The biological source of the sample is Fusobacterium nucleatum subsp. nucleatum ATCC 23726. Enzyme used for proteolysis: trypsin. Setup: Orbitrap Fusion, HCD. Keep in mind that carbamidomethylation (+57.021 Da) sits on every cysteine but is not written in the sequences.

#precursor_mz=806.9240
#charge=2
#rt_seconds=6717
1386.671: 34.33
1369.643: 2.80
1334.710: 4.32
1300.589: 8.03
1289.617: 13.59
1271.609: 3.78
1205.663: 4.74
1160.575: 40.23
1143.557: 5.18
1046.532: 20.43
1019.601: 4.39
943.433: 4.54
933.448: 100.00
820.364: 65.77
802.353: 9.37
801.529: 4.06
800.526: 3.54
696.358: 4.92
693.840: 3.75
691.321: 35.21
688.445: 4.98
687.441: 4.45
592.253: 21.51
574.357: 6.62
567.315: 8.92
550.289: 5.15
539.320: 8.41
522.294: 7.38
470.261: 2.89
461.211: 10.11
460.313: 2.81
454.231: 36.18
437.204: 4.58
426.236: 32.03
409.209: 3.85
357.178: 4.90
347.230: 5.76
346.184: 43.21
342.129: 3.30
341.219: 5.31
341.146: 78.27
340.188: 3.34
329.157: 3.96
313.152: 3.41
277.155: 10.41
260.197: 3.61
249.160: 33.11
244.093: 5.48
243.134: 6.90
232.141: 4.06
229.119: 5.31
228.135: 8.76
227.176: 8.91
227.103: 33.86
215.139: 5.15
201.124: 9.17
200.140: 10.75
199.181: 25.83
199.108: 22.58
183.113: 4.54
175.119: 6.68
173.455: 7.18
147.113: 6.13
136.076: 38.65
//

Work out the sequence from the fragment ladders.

Precursor m/z 806.9240 at 2+ works out to 1611.833 Da neutral mass.

y ladder from the C-terminus, baseline water + proton = 19.018:
y1 175.119: +156.101 = R
y2 232.141: +57.022 = G
y3 346.184: +114.043 = N
y4 461.211: +115.027 = D
y5 592.253: +131.042 = M
y6 691.321: +99.068 = V
y7 820.364: +129.043 = E
y8 933.448: +113.084 = L/I
y9 1046.532: +113.084 = L/I
y10 1160.575: +114.043 = N
y11 1289.617: +129.042 = E
y12 1386.671: +97.054 = P
Step from the last y ion to MH+: 226.17 = tentatively L/I + L/I

b series read N-terminus first; origin at a proton (1.007):
b2 227.176: +226.169 = tentatively L/I + L/I
b(n) 567.315: +340.139 = an unresolved gap

From these steps alone: <gap 226.169>PENLLEVMDNGR. Mass does not tell L from I, so L stands for either.

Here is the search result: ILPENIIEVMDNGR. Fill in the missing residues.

Gap 226.169 -> IL (226.168)
The peptide's calculated mass is 1611.829 Da.

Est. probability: 99%
Fragment assignments:
175.119  y1
232.141  y2
346.184  y3
461.211  y4
592.253  y5
691.321  y6
820.364  y7
933.448  y8
1046.532  y9
1160.575  y10
1289.617  y11
1386.671  y12
693.840  y12 2+
227.176  b2
567.315  b5
329.157  y3-NH3
802.353  y7-H2O
1143.557  y10-NH3
1271.609  y11-H2O
1369.643  y12-NH3
550.289  b5-NH3
199.181  a2
539.320  a5
199.108  int. PE-CO
200.140  int. NI-CO
201.124  int. EV-CO
215.139  int. IE-CO
227.103  int. PE
228.135  int. NI
229.119  int. EV
243.134  int. IE
244.093  int. EN
340.188  int. LPE
341.146  int. PEN
341.219  int. NII
357.178  int. ENI
454.231  int. LPEN
470.261  int. ENII
696.358  int. PENIIE